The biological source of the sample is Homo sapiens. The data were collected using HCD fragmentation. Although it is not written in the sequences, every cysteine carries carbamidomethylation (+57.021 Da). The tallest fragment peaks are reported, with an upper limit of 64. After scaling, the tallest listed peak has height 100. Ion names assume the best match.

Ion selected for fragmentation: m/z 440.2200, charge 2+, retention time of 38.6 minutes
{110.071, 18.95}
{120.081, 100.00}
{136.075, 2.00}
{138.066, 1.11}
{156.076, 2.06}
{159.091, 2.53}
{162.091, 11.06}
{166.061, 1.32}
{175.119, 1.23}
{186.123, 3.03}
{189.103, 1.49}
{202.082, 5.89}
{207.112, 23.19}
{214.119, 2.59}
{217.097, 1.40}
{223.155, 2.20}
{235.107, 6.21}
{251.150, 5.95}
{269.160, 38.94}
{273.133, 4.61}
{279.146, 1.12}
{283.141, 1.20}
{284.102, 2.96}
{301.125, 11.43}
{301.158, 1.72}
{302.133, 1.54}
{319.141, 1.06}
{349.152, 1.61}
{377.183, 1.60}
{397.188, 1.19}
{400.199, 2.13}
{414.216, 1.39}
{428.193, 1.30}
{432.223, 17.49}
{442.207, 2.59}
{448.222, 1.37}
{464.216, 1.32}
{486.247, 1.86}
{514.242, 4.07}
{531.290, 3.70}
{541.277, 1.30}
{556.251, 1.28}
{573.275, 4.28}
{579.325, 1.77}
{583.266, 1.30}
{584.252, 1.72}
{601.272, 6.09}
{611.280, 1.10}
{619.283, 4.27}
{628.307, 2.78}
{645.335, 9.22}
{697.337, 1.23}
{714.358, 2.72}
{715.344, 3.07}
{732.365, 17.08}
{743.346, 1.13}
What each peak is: 269.160: y2 +HL, 432.223: y3 +Y, 531.290: y4 +V, 645.335: y5 +N, 732.365: y6 +S, 235.107: b2 +FS, 349.152: b3 +N, 448.222: b4 +V, 611.280: b5 +Y, 251.150: y2-H2O, 628.307: y5-NH3, 714.358: y6-H2O, 715.344: y6-NH3, 217.097: b2-H2O, 207.112: a2, 186.123: internal NV-CO, 202.082: internal SN, 214.119: internal NV, 377.183: internal NVY, 400.199: internal VYH, 464.216: internal SNVY, 514.242: internal NVYH, 110.071: H immonium, 120.081: F immonium, 136.075: Y immonium
Match: FSNVYHL
Assignment confidence: near certain, 98%
Mods: none
Chemical formula: C42H58N10O11
Calculated monoisotopic mass: 878.4287 Da
Error: -3.6 ppm
Intensity explained: 77%
Source protein: PITH domain-containing protein 1 (PITHD1, Q9GZP4)
Protein's organism: Homo sapiens
Precursor neutral mass: 878.425 Da